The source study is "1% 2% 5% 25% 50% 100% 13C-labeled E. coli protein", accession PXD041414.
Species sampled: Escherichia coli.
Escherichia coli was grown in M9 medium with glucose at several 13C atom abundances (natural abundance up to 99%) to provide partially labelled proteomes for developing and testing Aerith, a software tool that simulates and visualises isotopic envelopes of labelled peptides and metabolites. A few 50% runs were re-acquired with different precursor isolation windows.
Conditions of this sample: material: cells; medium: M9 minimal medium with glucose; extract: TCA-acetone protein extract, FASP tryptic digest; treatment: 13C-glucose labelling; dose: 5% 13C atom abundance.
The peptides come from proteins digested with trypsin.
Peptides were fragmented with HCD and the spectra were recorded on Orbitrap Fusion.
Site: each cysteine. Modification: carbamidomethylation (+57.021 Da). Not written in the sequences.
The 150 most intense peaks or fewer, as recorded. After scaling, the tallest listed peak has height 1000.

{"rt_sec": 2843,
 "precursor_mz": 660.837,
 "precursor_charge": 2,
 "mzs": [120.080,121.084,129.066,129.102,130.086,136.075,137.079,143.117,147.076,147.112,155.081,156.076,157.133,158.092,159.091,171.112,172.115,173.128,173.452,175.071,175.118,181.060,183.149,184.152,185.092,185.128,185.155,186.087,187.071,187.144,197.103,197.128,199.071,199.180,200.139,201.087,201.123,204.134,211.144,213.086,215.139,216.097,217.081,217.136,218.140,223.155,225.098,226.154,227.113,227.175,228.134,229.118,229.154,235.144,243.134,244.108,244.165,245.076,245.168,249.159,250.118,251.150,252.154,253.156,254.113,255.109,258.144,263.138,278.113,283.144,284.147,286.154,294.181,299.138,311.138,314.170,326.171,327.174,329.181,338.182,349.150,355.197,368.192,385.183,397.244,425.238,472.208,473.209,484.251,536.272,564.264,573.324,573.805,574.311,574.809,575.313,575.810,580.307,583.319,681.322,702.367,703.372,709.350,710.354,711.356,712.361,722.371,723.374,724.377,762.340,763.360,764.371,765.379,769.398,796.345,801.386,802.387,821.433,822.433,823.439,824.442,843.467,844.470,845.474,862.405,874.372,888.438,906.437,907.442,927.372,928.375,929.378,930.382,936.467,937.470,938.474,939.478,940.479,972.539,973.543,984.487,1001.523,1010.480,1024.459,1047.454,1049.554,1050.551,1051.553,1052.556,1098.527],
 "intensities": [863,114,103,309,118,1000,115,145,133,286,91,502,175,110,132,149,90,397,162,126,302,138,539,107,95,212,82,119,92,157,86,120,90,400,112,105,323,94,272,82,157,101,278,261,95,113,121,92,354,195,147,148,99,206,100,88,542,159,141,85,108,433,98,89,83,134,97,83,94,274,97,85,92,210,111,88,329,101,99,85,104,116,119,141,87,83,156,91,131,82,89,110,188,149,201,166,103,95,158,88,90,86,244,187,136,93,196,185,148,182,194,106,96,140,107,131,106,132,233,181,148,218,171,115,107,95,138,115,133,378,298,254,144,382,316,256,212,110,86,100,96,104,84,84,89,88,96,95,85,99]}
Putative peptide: SSPLDVSVYEPK
Conf.: 99%
Other candidates: none
Modifications: none; Molecular formula: C59H93N13O21; Cleavages seen: 8 of 11; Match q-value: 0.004; Protein: Protein UshA (ushA, P07024); Residues: 533-544; Taxon: Escherichia coli; Precursor neutral mass: 1319.659 Da; Order not fixed by the main ion series: S7-V8, Y9-E10
Peak assignments:
129.102	y1-H2O
130.086	y1-NH3
136.075	Imm-Y
137.079	Imm-Y M+1
147.076	a2
147.112	y1
175.071	b2
226.154	y2-H2O
244.165	y2
245.168	y2 M+1
254.113	b3-H2O
355.197	y3-H2O
536.272	y4
573.805	y10^2
574.311	y10^2 M+1
574.809	y10^2 M+2
575.313	y10^2 M+3
722.371	y6
723.374	y6 M+1
724.377	y6 M+2
821.433	y7
936.467	y8
937.470	y8 M+1
938.474	y8 M+2
939.478	y8 M+3
1049.554	y9
1050.551	y9 M+1
1051.553	y9 M+2
1052.556	y9 M+3